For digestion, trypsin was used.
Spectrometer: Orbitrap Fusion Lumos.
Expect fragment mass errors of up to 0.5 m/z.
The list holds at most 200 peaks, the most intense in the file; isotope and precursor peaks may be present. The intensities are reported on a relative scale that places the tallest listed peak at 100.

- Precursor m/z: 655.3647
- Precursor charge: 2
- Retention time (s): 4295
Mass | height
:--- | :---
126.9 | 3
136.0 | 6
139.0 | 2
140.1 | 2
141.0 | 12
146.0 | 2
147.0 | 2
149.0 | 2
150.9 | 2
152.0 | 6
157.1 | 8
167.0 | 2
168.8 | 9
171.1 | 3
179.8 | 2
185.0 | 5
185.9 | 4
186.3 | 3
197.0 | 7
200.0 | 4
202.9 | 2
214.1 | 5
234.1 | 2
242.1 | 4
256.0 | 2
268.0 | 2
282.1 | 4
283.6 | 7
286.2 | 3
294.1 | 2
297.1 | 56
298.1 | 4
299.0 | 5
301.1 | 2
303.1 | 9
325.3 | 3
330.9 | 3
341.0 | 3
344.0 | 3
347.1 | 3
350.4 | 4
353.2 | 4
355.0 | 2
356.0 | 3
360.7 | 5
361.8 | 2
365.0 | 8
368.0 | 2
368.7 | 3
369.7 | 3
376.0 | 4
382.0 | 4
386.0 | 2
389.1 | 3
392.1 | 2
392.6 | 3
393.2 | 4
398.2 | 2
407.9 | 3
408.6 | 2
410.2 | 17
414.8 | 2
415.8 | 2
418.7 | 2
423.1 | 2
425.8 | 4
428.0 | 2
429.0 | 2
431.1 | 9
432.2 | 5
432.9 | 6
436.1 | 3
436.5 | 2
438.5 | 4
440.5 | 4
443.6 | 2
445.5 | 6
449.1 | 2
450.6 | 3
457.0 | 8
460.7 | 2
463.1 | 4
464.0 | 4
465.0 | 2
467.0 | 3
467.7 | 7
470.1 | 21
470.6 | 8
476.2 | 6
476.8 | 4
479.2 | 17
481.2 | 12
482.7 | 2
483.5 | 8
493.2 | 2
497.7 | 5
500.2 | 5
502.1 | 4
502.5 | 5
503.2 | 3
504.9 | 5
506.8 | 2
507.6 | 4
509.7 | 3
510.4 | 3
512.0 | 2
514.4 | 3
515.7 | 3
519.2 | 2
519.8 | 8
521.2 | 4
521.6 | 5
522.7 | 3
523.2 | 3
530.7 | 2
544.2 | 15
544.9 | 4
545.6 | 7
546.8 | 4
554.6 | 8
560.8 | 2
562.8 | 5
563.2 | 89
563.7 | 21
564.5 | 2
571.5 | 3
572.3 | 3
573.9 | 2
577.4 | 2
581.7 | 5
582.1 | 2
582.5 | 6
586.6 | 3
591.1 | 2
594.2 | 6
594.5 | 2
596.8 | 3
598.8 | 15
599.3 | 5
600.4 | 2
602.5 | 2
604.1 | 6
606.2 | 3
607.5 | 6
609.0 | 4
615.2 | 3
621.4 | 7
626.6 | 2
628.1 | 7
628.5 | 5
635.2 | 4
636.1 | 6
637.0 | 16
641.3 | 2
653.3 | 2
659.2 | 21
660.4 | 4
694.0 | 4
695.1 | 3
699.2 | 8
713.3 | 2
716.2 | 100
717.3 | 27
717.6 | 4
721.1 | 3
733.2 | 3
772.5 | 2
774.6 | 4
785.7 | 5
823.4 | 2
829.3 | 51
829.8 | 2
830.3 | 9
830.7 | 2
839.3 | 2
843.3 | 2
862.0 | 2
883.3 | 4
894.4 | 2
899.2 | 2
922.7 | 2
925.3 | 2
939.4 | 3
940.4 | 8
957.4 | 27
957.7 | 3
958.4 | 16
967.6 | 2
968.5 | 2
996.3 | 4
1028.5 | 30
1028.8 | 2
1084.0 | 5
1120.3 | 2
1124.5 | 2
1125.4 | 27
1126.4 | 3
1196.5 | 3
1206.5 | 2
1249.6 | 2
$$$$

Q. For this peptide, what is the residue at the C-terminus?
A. Arginine (R).

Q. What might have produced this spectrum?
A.
#1 IAPAQLGDIQQR, near certain

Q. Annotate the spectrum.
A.
303.1 → y2 +QR
431.1 → y3 +Q
544.2 → y4 +I
659.2 → y5 +D
716.2 → y6 +G
829.3 → y7 +L
957.4 → y8 +Q
479.2 → y8 2+
1028.5 → y9 +A
1125.4 → y10 +P
563.2 → y10 2+
1196.5 → y11 +A
598.8 → y11 2+
185.0 → b2 +IA
282.1 → b3 +P
353.2 → b4 +A
481.2 → b5 +Q
594.2 → b6 +L
641.3 → y5-H2O
699.2 → y6-NH3
939.4 → y8-H2O
940.4 → y8-NH3
470.1 → y8-H2O 2+
660.4 → y5 M+1
717.3 → y6 M+1
1126.4 → y10 M+1